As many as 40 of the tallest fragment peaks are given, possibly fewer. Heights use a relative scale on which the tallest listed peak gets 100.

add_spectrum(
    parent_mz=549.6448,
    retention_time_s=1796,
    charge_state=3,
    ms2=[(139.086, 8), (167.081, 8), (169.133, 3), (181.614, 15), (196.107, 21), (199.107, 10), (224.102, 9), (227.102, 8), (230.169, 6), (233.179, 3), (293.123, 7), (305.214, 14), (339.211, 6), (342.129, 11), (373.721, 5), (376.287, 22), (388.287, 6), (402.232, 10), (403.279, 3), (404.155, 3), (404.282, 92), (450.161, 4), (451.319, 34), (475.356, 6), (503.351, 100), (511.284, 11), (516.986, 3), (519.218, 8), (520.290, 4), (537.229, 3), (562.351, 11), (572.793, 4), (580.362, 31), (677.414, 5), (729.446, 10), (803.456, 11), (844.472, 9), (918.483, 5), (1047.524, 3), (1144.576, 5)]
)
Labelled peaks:
* 451.319 = y(1) +K[+304.2071]
* 580.362 = y(2) +E
* 677.414 = y(3) +P
* 339.211 = y(3)^2+
* 373.721 = y(4)^2+ +S[-18.0106]
* 803.456 = y(5) +G
* 402.232 = y(5)^2+
* 918.483 = y(6) +D
* 1047.524 = y(7) +E
* 1144.576 = y(8) +P
* 572.793 = y(8)^2+
* 404.282 = b(1) +[+304.2071]-V
* 503.351 = b(2) +V
* 729.446 = b(4) +PE
* 844.472 = b(5) +D
* 562.351 = y(2)-H2O
* 376.287 = a(1)
* 475.356 = a(2)
* 139.086 = int S[-18.0106]P-CO
* 167.081 = int S[-18.0106]P
* 199.107 = int PE-CO
* 224.102 = int GS[-18.0106]P
* 227.102 = int PE
* 342.129 = int PED
* 305.214 = cleaved tag
Call: [+304.2071]-VVPEDGS[-18.0106]PEK[+304.2071]
Conf.: highly likely
Other possibilities: none close
Modified residues: a TMTpro tag on the N-terminus, dehydration on S7 and a TMTpro tag on K10
Molecular formula: C61[13C]14H121N13[15N]4O23
Matched intensity: 81%
Backbone bonds with an ion: 9 of 9
Protein match: A-kinase anchor protein 17A (AKAP17A, Q02040)
Species: Homo sapiens

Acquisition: Biological source: Homo sapiens. Conditions of this sample: strain: RPE1; material: cells; tmt mix: wild type and Cdh1 mutant, barasertib and untreated. Peptides were generated by digestion with trypsin. The peptide ions were fragmented by HCD; the mass spectrometer was Orbitrap Eclipse.